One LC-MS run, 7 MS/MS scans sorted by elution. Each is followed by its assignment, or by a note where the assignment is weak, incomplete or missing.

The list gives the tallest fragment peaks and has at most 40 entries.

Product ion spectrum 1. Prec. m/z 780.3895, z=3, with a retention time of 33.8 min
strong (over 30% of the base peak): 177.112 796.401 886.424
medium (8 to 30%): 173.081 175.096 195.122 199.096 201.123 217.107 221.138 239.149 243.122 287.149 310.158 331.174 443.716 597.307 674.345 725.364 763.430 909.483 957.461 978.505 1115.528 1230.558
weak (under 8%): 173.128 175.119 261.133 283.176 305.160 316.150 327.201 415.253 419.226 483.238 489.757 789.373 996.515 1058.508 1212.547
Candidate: IEK(+226.08)QAISLDGTAPDQELER (confidence 0.85)
Theoretical neutral mass: 2338.1475 Da | Protein's organism: Drosophila melanogaster
Assignments:
  173.128 int IS-CO
  175.119 y1
  201.123 int IS
  316.150 int SLD
  443.716 y7^2+
  483.238 int K(+226.08)Q
  489.757 b7-H2O^2+
  597.307 b3
  674.345 y5
  725.364 b4
  789.373 y6
  796.401 b5
  886.424 y7
  909.483 b6
  957.461 y8
  978.505 b7-H2O
  996.515 b7
  1058.508 y9
  1115.528 y10
  1212.547 y11-H2O
  1230.558 y11

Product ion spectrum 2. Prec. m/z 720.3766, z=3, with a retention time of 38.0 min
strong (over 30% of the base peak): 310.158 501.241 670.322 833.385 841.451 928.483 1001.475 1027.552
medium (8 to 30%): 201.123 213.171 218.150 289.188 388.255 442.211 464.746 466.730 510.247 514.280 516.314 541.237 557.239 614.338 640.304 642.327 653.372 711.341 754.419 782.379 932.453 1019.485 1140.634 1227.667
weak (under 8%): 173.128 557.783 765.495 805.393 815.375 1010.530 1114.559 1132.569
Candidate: none found

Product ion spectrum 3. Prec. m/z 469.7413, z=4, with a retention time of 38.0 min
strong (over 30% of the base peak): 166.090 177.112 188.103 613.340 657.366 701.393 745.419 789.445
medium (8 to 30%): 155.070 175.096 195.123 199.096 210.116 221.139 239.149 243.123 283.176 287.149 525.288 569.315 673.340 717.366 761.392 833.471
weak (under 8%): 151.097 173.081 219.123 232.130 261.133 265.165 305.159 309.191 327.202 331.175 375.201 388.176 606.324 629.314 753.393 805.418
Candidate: unknown

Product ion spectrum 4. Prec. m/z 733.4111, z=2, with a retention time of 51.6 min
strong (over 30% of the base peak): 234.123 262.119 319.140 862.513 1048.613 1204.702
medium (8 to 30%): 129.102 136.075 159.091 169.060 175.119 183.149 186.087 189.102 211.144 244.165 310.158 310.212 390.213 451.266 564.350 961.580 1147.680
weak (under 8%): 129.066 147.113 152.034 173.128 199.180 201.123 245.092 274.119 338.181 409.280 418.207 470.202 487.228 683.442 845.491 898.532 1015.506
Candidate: (+57.02)-GFGVSVQGIIIYR (confidence 0.65)
Assignments:
  136.075 imm. Y
  175.119 y1
  186.087 int QG
  234.123 a2
  262.119 b2
  319.140 b3
  338.181 y2
  390.213 a4
  418.207 b4
  451.266 y3
  487.228 b5-H2O
  564.350 y4
  845.491 y7-NH3
  862.513 y7
  961.580 y8
  1048.613 y9
  1147.680 y10
  1204.702 y11

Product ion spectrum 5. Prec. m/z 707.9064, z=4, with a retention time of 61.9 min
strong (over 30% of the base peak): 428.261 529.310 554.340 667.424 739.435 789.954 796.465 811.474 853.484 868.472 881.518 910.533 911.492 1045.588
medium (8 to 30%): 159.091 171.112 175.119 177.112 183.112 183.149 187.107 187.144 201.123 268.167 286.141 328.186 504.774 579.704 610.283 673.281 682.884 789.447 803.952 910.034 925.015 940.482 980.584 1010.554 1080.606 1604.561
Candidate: (+57.02)-GRLVAIVDVIDQNRVLVDGPLTGVPR (confidence 0.40)
Assignments:
  171.112 int VA
  175.119 y1
  268.167 int GPL
  328.186 int IVD
  428.261 y4
  529.310 y5
  554.340 b5
  667.424 b6
  796.465 y8
  803.952 b14^2+
  853.484 b15^2+
  868.472 y16^2+
  881.518 b8
  910.034 b16^2+
  910.533 b16^2+ 13C
  911.492 y9
  925.015 y17^2+
  980.584 b9
  1010.554 y10
  1045.588 b19^2+

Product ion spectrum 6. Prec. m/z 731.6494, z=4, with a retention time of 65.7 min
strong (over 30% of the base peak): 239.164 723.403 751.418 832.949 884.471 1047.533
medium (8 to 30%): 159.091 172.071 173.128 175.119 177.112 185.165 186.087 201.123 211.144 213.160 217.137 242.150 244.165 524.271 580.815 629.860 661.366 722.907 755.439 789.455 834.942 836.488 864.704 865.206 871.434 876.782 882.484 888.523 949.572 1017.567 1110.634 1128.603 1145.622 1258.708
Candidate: (+57.02)-LDKELIDYIVYGSVIQEVKTSNIAR (confidence 0.30); else LDK(+57.02)ELIDYIVYGSVIQEVKTSNIAR (confidence 0.25)
The fragments leave the site open.
Assignments for the first candidate:
  175.119 y1
  185.165 int IV-CO
  213.160 int IV
  242.150 int IQ
  524.271 b8^2+
  580.815 b9^2+
  629.860 y11^2+
  661.366 y6
  722.907 y13^2+
  723.403 y13^2+ 13C
  751.418 y14^2+
  789.455 y7
  832.949 y15^2+
  882.484 y16^2+
  884.471 b7
  888.523 y8
  1017.567 y9
  1047.533 b8
  1128.603 y10-NH3
  1145.622 y10
  1258.708 y11

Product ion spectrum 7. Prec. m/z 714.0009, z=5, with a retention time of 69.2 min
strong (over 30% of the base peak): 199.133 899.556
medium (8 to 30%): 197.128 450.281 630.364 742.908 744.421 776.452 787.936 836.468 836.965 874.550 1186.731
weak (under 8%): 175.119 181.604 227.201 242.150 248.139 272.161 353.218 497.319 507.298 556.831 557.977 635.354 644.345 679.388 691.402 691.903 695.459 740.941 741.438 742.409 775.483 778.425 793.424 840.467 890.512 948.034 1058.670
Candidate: TWEKLQLAARAIVAIDNPSDIFVISSRPIGQR at M+1 (confidence 0.90)
Theoretical neutral mass: 3563.9576 Da
Assignments:
  175.119 y1
  507.298 y9^2+
  556.831 y10^2+
  557.977 y15^3+
  630.364 y11^2+
  691.402 b12^2+
  691.903 b12^2+ 13C
  740.941 b13^2+
  741.438 b13^2+ 13C
  744.421 y13^2+
  776.452 b14^2+
  787.936 y14^2+
  836.468 y15^2+
  836.965 y15^2+ 13C
  890.512 b16^2+

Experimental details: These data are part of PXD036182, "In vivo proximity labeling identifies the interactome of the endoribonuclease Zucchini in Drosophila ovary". Material from Drosophila melanogaster was analysed. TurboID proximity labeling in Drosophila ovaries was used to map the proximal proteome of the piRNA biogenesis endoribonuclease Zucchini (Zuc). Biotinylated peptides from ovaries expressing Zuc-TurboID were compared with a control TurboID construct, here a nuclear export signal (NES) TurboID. The sample: material: ovary; extract: streptavidin-enriched biotinylated peptides. The proteins underwent trypsin digestion. The measurements used Orbitrap Eclipse as the mass spectrometer and HCD for fragmentation.